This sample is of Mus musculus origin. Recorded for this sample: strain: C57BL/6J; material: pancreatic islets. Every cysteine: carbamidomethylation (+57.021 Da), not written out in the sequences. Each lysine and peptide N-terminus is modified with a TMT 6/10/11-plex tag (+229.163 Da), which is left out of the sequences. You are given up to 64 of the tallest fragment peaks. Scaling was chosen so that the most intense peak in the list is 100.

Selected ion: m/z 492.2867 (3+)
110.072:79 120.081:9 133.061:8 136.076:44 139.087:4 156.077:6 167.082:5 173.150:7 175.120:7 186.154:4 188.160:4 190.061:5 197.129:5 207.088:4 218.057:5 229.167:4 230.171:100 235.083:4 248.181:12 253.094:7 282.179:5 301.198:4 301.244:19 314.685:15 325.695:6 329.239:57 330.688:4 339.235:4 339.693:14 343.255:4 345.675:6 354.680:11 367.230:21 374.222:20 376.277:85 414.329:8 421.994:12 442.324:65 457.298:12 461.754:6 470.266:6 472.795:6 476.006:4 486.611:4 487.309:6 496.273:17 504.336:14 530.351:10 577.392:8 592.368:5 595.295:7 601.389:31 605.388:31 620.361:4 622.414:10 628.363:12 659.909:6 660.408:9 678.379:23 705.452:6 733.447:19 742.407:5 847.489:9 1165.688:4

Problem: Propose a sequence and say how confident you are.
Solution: VIYQNHN(deam)K
Certainty: 99%

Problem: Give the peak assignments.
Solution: 376.28: y1, 628.36: y3, 314.69: y3(2+), 742.41: y4, 329.24: b1, 442.32: b2, 605.39: b3, 733.45: b4, 847.49: b5, 301.24: a1, 414.33: a2, 577.39: a3, 705.45: a4, 486.61: precursor-NH3(3+), 253.09: internal HN(deam), 110.07: imm(H), 136.08: imm(Y), 230.17: tag ion

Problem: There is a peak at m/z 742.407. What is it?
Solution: For m/z 742.407, the assignment is y4: the last 4 residues (NHNK), charge 1+.

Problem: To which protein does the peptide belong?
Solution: Neural cell adhesion molecule L1 (L1cam, P11627), residues 287 to 294.

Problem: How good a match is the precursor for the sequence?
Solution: That is an error of +2.5 ppm, since the calculated m/z is 492.2855.

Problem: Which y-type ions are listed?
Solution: y1, y3 and y4.